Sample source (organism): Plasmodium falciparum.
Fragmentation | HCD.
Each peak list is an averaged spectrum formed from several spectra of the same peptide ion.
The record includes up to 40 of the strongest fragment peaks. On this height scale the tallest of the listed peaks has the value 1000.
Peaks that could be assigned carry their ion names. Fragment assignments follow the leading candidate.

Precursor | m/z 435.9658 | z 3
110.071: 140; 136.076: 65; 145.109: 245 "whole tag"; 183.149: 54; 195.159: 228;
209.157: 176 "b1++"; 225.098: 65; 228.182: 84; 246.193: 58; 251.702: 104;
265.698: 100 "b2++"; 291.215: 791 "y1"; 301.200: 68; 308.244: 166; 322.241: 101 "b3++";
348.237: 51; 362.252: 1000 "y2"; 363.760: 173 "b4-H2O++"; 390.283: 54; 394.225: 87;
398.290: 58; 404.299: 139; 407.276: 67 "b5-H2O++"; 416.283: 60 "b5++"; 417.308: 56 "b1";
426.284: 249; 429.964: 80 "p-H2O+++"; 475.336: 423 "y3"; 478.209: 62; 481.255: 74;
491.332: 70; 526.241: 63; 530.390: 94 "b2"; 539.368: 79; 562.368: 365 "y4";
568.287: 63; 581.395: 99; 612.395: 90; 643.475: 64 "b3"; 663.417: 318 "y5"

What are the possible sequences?
* (itraq4)-K(itraq4)LLTSLAK(itraq4) (99%)